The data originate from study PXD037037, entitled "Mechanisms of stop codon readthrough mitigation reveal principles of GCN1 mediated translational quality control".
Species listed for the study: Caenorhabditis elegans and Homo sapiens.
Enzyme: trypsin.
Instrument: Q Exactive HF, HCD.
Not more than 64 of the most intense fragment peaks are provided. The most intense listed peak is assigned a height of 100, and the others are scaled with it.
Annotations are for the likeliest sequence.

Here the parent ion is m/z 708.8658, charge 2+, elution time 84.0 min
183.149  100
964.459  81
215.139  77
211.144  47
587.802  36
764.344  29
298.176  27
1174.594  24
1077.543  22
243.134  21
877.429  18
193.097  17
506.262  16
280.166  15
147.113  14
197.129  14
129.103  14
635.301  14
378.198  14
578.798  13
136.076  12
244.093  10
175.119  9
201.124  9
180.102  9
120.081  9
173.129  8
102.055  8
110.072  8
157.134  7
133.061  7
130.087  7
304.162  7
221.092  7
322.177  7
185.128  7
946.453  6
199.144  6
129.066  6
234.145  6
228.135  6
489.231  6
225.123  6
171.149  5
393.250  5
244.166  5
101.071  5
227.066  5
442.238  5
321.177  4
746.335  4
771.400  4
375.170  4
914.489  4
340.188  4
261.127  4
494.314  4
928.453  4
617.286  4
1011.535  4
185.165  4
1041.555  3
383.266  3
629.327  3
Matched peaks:
- y1, 147.113
- y2, 234.145
- y3, 321.177
- y4, 378.198
- y5, 506.262
- y6, 635.301
- y7, 764.344
- y8, 877.429
- y9, 964.459
- y10, 1077.543
- y11, 1174.594
- y11++, 587.802
- b2, 243.134
- b3, 340.188
- y1-H2O, 129.103
- y1-NH3, 130.087
- y5-NH3, 489.231
- y6-H2O, 617.286
- y7-H2O, 746.335
- y9-H2O, 946.453
- y11-H2O++, 578.798
- b2-H2O, 225.123
- b3-H2O, 322.177
- a1, 102.055
- a2, 215.139
- LS-CO internal, 173.129
- IP-CO internal, 183.149
- LS internal, 201.124
- IP internal, 211.144
- PLS-H2O internal, 280.166
- PLS internal, 298.176
- Imm-Q, 101.071
Peptide matches:
#1 EIPLSIEEQGSSK (prob. 99%)
Modifications: none
Molecular formula: C60H101N15O24
Monoisotopic mass: 1415.7144 Da
Precursor mass error: +1.9 ppm
Share of listed intensity explained: 76%
Protein match: Calponin-homology (CH) domain-containing protein (fln-2, D0VWL6)
Protein positions: 713-725